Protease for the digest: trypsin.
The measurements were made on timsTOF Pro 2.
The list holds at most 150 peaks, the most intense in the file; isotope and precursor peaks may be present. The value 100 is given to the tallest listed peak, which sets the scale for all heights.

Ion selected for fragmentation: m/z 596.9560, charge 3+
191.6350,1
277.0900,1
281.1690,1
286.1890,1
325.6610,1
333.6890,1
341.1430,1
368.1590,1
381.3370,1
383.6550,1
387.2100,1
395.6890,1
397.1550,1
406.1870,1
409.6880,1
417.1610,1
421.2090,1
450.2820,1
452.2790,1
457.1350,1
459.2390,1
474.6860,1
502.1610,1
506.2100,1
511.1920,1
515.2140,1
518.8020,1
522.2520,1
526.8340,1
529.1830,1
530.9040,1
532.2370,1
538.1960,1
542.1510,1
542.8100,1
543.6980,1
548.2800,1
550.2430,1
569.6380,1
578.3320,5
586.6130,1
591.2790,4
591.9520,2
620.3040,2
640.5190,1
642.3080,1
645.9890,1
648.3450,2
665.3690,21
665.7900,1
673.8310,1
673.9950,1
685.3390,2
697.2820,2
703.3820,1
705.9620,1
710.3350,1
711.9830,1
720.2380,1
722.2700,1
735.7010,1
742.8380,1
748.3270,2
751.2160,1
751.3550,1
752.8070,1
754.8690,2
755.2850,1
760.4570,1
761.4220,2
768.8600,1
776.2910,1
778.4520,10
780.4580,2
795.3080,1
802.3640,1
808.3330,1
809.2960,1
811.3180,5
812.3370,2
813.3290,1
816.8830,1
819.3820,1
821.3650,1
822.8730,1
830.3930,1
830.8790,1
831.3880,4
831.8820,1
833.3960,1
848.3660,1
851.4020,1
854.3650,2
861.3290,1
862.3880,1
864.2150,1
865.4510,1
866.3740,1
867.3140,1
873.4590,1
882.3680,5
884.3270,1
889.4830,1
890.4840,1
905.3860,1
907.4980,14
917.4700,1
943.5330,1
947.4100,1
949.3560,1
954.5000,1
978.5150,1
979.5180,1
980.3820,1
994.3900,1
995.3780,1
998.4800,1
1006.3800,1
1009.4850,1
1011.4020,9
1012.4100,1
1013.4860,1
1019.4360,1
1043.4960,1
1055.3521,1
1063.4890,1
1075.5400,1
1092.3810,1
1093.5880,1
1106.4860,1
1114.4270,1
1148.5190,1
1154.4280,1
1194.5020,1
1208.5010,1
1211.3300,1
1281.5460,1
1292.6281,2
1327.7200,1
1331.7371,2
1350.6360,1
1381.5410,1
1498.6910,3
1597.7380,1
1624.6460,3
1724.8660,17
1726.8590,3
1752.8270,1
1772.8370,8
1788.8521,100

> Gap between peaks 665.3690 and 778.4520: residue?
The interval measures 113.0830 and matches leucine or isoleucine (L/I), residue mass 113.0841.

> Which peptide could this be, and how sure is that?
KYEEM(+15.99)NAEISQFKR (very strong, 99%)

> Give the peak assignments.
1788.8521 precursor, 665.3690 y5, 907.4980 y7, 778.4520 y6, 1011.4020 b8, 578.3320 y4, 882.3680 b7, 811.3180 b6, 591.2790 precursor-NH3 3+, 761.4220 y6-NH3, 697.2820 b5, 854.3650 a7, 620.3040 y10 2+, 648.3450 y5-NH3, 994.3900 b8-NH3, 978.5150 y8, 1012.4100 b8 M+1, 1597.7380 b13-NH3, 550.2430 b4, 947.4100 b8-CH4SO, 1350.6360 y11-H2O, 889.4830 y7-H2O, 1106.4860 b9-H2O, 421.2090 b3, 450.2820 y3, 506.2100 b8 2+, 979.5180 y8 M+1, 890.4840 y7-H2O M+1, 830.8790 y13 2+, 532.2370 b4-H2O, 1075.5400 y9-NH3, 522.2520 a4, 1194.5020 b10-NH3, 397.1550 b6-H2O 2+, 286.1890 y2-NH3